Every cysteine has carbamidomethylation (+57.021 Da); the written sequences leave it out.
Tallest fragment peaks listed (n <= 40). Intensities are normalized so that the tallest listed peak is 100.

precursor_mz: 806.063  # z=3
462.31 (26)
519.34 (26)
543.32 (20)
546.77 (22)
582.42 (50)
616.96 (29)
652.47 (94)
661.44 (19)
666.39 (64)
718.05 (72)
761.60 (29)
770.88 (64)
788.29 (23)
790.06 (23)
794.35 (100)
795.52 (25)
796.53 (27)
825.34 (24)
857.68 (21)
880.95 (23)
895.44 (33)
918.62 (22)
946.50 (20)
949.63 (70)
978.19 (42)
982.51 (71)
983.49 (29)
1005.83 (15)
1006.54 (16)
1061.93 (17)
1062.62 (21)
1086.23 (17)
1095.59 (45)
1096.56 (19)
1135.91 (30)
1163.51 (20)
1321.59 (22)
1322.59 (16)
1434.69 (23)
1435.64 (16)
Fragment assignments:
462.31	y4
519.34	y5
666.39	y6
794.35	y7
895.44	y8
982.51	y9
1095.59	y10
796.53	y16²⁺
543.32	b6
825.34	b9
546.77	b12²⁺
1163.51	b13
582.42	b13²⁺
1321.59	b15
661.44	b15²⁺
1434.69	b16
718.05	b16²⁺
761.60	b17²⁺
949.63	b20²⁺
978.19	b21²⁺
1135.91	b24²⁺
616.96	b14-H2O²⁺
652.47	b15-H2O²⁺
795.52	y7 isotope
983.49	y9 isotope
1096.56	y10 isotope
1322.59	b15 isotope
1435.64	b16 isotope
Suggested sequence: NQGGGEGPQGPLASAISTQFGSVEK
Match confidence: highly likely, 90%
Modified residues: none
Molecular formula: C102H162N30O38
Monoisotopic mass: 2415.1666 Da
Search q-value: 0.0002
Taxon: Ceratopteris richardii
Measured neutral mass: 2415.167 Da

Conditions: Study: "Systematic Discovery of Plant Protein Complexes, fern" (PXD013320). The sample is from Ceratopteris richardii. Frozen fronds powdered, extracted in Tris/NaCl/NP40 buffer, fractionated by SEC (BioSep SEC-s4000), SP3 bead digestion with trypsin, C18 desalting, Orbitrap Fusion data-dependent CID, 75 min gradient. Experimental condition: run type: fraction series; material: frond extract; extract: native extract, size exclusion chromatography. Digestion: trypsin. Recorded on Orbitrap Fusion. MS2 resolution: low (0.5 m/z tolerance).